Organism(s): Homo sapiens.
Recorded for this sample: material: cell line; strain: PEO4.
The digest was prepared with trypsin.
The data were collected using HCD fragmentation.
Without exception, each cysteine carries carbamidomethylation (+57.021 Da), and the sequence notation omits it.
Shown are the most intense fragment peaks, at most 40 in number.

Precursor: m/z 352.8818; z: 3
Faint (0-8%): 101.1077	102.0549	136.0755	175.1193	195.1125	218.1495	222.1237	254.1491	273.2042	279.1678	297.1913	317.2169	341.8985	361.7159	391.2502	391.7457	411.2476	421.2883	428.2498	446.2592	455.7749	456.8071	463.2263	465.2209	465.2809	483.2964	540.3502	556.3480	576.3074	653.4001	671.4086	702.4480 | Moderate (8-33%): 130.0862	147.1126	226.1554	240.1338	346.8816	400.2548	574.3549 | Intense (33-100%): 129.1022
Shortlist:
1. EKPKKEVAK [very likely, 90%]
Elemental formula: C47H85N13O14 | Theoretical neutral mass: 1055.6339 Da | Mass error: -9.8 ppm | Cleavages seen: 7 of 8 | From protein: Microtubule-associated protein 1B (MAP1B, P46821) | Position in protein: 654-662 | Residues whose order the peaks leave open: E1-K2
Peak annotations: imm K (101.1077), a1 (102.0549), y1-H2O (129.1022), y1-NH3 (130.0862), y1 (147.1126), y2 (218.1495), int KP (226.1554), b2-H2O (240.1338), y5-NH3++ (279.1678), b5-H2O++ (297.1913), y3 (317.2169), parent-H2O+++ (346.8816), b6-H2O++ (361.7159), y7-H2O++ (391.2502), y7-NH3++ (391.7457), y7++ (400.2548), b7-H2O++ (411.2476), y4-H2O (428.2498), y4 (446.2592), b8++ (455.7749), b4-H2O (465.2809), b4 (483.2964), y5-H2O (556.3480), y5 (574.3549), int PKKEVA (653.4001), y6 (702.4480)